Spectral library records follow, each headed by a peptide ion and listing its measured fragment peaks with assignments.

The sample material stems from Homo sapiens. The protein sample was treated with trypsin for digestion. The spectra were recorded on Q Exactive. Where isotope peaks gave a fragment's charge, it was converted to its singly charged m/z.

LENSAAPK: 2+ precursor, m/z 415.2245
141.6884	2	?
143.6510	1	?
147.1118	12	y(1)
151.2545	2	?
154.0966	2	?
156.0764	2	?
159.0769	2	int(SA)
159.1109	2	?
169.9318	1	?
175.1181	5	?
183.1123	4	?
186.1227	5	?
194.3360	1	?
197.1274	4	?
202.0814	8	int(NS)
204.1333	9	?
207.1122	3	?
209.0903	3	?
215.1384	58	a(2)
226.0808	2	int(EN-18)
226.1183	4	?
226.1547	13	y(2)-18
243.1335	28	b(2)
244.0934	3	int(EN)
244.1647	67	y(2)
244.6267	3	?
272.1705	3	?
273.1179	12	int(NSA)
285.1335	14	?
301.3706	2	?
303.2017	2	?
315.2007	15	y(3)
337.7164	2	?
342.1763	16	?
344.1532	3	int(NSAA)
384.1511	5	?
386.2377	5	y(4)
399.1802	3	?
400.2335	3	?
406.6977	4	?
473.2086	2	?
473.2692	16	y(5)
488.2439	10	?
528.9174	3	?
546.2883	9	?
570.2854	4	y(6)-17
584.3477	39	?
587.3132	100	y(6)
616.3509	3	?
698.3417	15	y(7)-18
716.3552	63	y(7)
830.4218	22	?
ID confidence: 0.99